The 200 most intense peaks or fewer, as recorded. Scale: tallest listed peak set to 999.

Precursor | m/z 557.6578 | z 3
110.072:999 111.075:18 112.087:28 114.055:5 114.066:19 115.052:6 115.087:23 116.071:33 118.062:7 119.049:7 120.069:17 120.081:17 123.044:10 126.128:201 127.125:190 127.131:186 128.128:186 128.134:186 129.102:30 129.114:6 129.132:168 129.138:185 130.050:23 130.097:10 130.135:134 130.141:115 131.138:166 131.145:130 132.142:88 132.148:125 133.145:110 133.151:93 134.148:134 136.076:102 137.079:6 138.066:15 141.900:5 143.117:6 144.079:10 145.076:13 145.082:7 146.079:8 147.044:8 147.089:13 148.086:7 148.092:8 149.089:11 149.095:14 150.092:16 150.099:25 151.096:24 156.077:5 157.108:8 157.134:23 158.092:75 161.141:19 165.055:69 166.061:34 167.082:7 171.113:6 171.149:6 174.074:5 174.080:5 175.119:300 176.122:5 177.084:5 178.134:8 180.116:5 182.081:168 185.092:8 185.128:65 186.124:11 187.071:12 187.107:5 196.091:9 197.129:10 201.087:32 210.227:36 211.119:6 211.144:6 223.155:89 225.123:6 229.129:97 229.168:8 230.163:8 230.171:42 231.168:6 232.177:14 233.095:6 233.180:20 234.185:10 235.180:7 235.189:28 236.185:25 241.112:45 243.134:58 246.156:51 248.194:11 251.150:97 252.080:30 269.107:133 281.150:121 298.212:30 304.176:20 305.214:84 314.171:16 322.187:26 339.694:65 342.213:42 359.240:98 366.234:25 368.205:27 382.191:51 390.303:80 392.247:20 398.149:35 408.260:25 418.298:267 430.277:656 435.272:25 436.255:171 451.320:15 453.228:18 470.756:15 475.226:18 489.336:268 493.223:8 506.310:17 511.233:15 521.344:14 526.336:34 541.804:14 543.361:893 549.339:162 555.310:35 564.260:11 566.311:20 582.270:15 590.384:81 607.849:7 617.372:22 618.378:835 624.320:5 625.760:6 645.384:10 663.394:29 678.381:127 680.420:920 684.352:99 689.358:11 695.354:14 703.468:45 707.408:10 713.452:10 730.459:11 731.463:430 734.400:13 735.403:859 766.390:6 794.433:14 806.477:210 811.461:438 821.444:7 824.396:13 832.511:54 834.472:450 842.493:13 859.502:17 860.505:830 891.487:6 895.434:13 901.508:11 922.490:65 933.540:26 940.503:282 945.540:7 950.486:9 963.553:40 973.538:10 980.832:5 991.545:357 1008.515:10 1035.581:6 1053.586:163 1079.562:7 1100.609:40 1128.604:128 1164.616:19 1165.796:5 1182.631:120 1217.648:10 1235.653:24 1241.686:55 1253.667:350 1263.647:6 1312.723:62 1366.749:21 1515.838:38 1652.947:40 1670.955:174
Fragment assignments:
* 175.119 = y1
* 246.156 = y2
* 359.240 = y3
* 430.277 = y4
* 543.361 = y5
* 680.420 = y6
* 811.461 = y7
* 940.503 = y8
* 470.756 = y8^2+
* 1053.586 = y9
* 1182.631 = y10
* 1253.667 = y11
* 418.298 = b1
* 489.336 = b2
* 618.378 = b3
* 731.463 = b4
* 860.505 = b5
* 991.545 = b6
* 1128.604 = b7
* 1241.686 = b8
* 1312.723 = b9
* 157.108 = y1-H2O
* 158.092 = y1-NH3
* 229.129 = y2-NH3
* 342.213 = y3-NH3
* 526.336 = y5-NH3
* 663.394 = y6-NH3
* 794.433 = y7-NH3
* 922.490 = y8-H2O
* 1035.581 = y9-H2O
* 1164.616 = y10-H2O
* 1235.653 = y11-H2O
* 713.452 = b4-H2O
* 842.493 = b5-H2O
* 973.538 = b6-H2O
* 390.303 = a1
* 590.384 = a3
* 703.468 = a4
* 832.511 = a5
* 963.553 = a6
* 1100.609 = a7
* 1670.955 = precursor
* 157.134 = internal LA-CO
* 185.128 = internal LA
* 201.087 = internal AE
* 223.155 = internal HL-CO
* 225.123 = internal EL-H2O
* 241.112 = internal MH-CO
* 243.134 = internal EL
* 251.150 = internal HL
* 269.107 = internal MH
* 298.212 = internal LAL
* 314.171 = internal AEL
* 322.187 = internal HLA
* 382.191 = internal MHL
* 398.149 = internal EMH
* 435.272 = internal HLAL
* 453.228 = internal MHLA
* 511.233 = internal LEMH
* 110.072 = imm. H
* 112.087 = imm. R-NH3
* 129.114 = imm. R
* 305.214 = tag ion
* 126.128 = reporter ion
* 127.125 = reporter ion
* 127.131 = reporter ion
* 128.128 = reporter ion
* 128.134 = reporter ion
* 129.132 = reporter ion
* 129.138 = reporter ion
* 130.135 = reporter ion
* 130.141 = reporter ion
* 131.138 = reporter ion
* 131.145 = reporter ion
* 132.142 = reporter ion
* 132.148 = reporter ion
* 133.145 = reporter ion
* 133.151 = reporter ion
* 134.148 = reporter ion
* 111.075 = imm. H iso1
* 176.122 = y1 iso1
ID: (tmtpro)-IAELEMHLALAR
Chance of being right: 99%
Chemical formula: C68[13C]7H128N18[15N]2O20S; Theoretical neutral mass: 1669.9510 Da; Bonds covered: 11 of 11; Protein match: Sterol 26-hydroxylase, mitochondrial (LOC103054208, A0A9F5MW23); Taxon: Python bivittatus; Observed mass: 1669.952 Da

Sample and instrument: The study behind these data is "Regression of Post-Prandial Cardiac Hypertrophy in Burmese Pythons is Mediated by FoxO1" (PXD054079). Sample origin: Python bivittatus. Conditions of this sample: material: heart ventricle tissue; mixed: pooled feeding timepoints (TMT multiplex). Enzymatic digestion was performed using trypsin. Measurements were performed with Q Exactive HF-X as the instrument. The peak lists were processed by MaxQuant, which moves fragments of known charge to their 1+ m/z.